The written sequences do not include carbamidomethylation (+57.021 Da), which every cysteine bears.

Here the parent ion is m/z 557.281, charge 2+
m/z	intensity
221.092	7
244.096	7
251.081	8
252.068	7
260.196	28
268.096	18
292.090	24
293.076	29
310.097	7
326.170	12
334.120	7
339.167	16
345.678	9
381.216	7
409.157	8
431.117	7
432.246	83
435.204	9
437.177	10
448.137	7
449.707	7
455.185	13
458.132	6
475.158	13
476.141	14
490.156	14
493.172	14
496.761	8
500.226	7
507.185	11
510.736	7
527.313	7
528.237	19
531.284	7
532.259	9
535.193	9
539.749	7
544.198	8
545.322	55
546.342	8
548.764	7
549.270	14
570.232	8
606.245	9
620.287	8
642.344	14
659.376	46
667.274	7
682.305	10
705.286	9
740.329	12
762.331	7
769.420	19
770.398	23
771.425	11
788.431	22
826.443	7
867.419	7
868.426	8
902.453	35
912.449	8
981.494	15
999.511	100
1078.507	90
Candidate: NPDQNIGDLK (confidence 0.99)
Modified residues: none
Chemical formula: C46H76N14O18
Calculated monoisotopic mass: 1112.5462 Da
From protein: N-methylhydantoinase HyuB (CCNA_02454, A0A0H3C9T9)
Protein's organism: Caulobacter vibrioides
Precursor neutral mass: 1112.547 Da
Annotation: 260.196 y2, 432.246 y4, 545.322 y5, 659.376 y6, 902.453 y8, 999.511 y9, 455.185 b4, 682.305 b6, 527.313 y5-H2O, 642.344 y6-NH3, 769.420 y7-H2O, 770.398 y7-NH3, 981.494 y9-H2O, 437.177 b4-H2O, 548.764 prec-NH3^2+

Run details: The sample originates from Caulobacter vibrioides NA1000. Conditions of this sample: strain: NA1000; material: whole cells. Enzyme used for proteolysis: trypsin. Instrument: timsTOF Pro.